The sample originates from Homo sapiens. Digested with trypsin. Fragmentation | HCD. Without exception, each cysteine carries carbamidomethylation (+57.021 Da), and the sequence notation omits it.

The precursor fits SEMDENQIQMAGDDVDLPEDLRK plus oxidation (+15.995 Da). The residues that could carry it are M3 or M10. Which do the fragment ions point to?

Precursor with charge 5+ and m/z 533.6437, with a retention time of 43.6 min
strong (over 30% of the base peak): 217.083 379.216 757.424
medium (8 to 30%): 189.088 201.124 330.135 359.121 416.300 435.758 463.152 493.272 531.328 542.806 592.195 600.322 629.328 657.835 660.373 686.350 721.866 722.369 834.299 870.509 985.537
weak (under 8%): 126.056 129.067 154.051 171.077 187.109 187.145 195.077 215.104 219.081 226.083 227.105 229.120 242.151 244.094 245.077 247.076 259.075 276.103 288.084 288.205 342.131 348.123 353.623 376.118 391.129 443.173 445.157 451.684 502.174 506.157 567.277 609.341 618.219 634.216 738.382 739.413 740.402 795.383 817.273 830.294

M10 carries the modification: SEMDENQIQM[Oxidation]AGDDVDLPEDLRK. For b4 at 463.152, b5 at 592.195 and b7 at 834.299, M10 gives a match and placement on M3 gives none.

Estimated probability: 99%
Ion assignments: 129.067: int. AG; 187.109: int. DV-CO; 189.088: a2; 201.124: int. DL-CO; 215.104: int. DV; 217.083: b2; 219.081: int. M[Oxidation]A; 226.083: int. EN-H2O; 227.105: int. PE; 229.120: int. DL; 242.151: int. QI; 244.094: int. EN; 245.077: int. DE; 247.076: int. MD; 276.103: int. QM[Oxidation]; 288.084: int. GDD; 342.131: int. PED; 348.123: b3; 359.121: int. DEN; 376.118: int. EMD; 379.216: y6²⁺; 391.129: int. M[Oxidation]AGD; 416.300: y3; 435.758: y7²⁺; 445.157: int. DDVD; 463.152: b4; 493.272: y8²⁺; 531.328: y4; 542.806: y9²⁺; 592.195: b5; 600.322: y10²⁺; 657.835: y11²⁺; 660.373: y5; 686.350: y12²⁺; 721.866: y13²⁺; 722.369: y13²⁺ 13C; 739.413: y6-H2O; 740.402: y6-NH3; 757.424: y6; 795.383: y14²⁺; 817.273: b7-NH3; 834.299: b7; 870.509: y7; 985.537: y8